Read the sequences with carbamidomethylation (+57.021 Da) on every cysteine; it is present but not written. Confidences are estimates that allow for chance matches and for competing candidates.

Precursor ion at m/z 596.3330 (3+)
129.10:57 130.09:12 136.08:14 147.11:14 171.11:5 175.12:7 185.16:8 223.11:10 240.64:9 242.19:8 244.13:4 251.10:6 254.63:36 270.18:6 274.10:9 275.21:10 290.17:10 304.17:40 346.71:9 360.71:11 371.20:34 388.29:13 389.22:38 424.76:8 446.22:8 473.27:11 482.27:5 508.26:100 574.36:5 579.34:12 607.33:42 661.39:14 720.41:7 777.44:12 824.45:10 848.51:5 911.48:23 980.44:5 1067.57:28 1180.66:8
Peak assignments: y1 = 147.11; y2 = 275.21; y3 = 388.29; y5 = 574.36; y6 = 661.39; y7 = 824.45; y8 = 911.48; y10 = 1067.57; y11 = 1180.66; b3 = 371.20; b4 = 508.26; b4++ = 254.63; b5 = 607.33; b5++ = 304.17; b6 = 720.41; b6++ = 360.71; b7 = 777.44; b7++ = 389.22; b9++ = 482.27; y1-H2O = 129.10; y1-NH3 = 130.09; b9-H2O++ = 473.27; a5 = 579.34; internal IG = 171.11; internal SY-CO = 223.11; internal LK = 242.19; internal GVS = 244.13; internal SY = 251.10; internal VIG = 270.18; internal SAD = 274.10; immonium Y = 136.08
ID: RVDHVIGVSYSADLKK, probability 0.99
Modifications: none
Chemical formula: C79H131N23O24
Monoisotopic mass: 1785.9737 Da
Protein: Small-conductance mechanosensitive channel (mscS, B6EKX8)
Protein's organism: Aliivibrio salmonicida
Neutral mass: 1785.977 Da

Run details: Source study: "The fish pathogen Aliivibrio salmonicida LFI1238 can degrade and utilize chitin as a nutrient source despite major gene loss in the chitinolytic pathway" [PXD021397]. The sample was taken from Aliivibrio salmonicida LFI1238. Conditions of this sample: strain: LFI1238; medium: minimal medium with 1% beta-chitin as sole carbon source; time: mid-exponential phase. Proteins were subjected to digestion with trypsin. Tandem mass spectra were obtained on Q Exactive by means of HCD fragmentation.